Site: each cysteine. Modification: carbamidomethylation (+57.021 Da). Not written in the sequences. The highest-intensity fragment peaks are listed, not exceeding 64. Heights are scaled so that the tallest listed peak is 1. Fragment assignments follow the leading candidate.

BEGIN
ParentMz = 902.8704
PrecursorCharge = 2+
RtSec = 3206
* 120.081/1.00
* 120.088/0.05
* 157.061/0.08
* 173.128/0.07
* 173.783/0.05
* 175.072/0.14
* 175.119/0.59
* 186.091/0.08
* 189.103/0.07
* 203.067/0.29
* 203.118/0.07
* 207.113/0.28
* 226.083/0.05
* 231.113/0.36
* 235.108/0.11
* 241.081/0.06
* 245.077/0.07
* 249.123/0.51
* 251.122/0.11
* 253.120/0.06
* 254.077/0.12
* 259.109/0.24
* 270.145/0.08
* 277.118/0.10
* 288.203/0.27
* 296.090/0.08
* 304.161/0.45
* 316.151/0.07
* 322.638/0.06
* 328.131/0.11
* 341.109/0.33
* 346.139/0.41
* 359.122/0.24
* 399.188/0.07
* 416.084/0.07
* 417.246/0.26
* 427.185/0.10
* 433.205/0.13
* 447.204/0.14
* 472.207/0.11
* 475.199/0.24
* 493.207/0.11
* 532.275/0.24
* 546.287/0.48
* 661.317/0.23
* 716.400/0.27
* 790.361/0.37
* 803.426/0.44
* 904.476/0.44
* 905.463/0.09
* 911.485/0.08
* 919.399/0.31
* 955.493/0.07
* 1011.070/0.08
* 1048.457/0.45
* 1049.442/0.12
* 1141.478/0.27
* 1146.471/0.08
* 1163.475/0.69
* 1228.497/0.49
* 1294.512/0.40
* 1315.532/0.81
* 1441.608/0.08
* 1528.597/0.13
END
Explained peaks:
  175.119 y1
  288.203 y2
  417.246 y3
  532.275 y4
  661.317 y5
  790.361 y6
  919.399 y7
  1048.457 y8
  1163.475 y9
  1294.512 y10
  1528.597 y12
  277.118 b2
  259.109 b2-H2O
  346.139 b3-H2O
  493.207 b4-H2O
  249.123 a2
  207.113 internal-FS-CO
  235.108 internal-FS
  245.077 internal-DE
  120.081 F immonium
Proposed peptides:
* EFSFMDEEEEDEIR, near certain, 99%
Calculated monoisotopic mass: 1803.7145 Da; Explained intensity: 47%; Backbone bonds with an ion: 11 of 13

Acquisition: Source species: Homo sapiens. Digestion was done with trypsin. The fragments were produced by HCD.